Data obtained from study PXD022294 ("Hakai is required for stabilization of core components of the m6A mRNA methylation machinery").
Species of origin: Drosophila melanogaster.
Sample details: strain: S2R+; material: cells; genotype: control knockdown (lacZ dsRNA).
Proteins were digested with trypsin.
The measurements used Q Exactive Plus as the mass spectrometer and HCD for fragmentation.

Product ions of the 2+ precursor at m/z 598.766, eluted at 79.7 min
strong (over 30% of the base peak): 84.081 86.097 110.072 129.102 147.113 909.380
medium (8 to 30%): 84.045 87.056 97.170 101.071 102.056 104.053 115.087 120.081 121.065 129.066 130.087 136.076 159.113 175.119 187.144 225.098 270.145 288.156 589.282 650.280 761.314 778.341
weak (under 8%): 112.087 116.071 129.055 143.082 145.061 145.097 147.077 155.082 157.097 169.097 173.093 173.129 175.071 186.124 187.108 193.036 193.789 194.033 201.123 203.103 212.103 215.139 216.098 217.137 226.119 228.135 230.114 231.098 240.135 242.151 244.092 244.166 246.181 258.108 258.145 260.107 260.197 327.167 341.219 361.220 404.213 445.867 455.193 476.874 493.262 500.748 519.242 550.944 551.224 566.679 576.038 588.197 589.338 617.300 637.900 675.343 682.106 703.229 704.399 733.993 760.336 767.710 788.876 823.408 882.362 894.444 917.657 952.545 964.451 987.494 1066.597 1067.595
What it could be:
* SSLMQMDGAEK, secure
Modified residues: none
Chemical formula: C47H81N13O19S2
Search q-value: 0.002
Measured neutral mass: 1195.517 Da
Matched peaks: imm L/I at 86.097 | y1-H2O at 129.102 | imm K-NH3 at 84.081 | y8 at 909.380 | y1 at 147.113 | imm E-H2O at 84.045 | b3-H2O at 270.145 | y7 at 778.341 | imm E at 102.056 | imm Q at 101.071 | b3 at 288.156 | y6 at 650.280 | y7-NH3 at 761.314 | y1-NH3 at 130.087 | imm M at 104.053 | a2 at 147.077 | b2 at 175.071 | y4 at 404.213 | y8 2+ at 455.193 | y5 at 519.242 | y7-H2O at 760.336 | internal-GAE at 258.108 | y2-H2O at 258.145 | internal-DGA at 244.092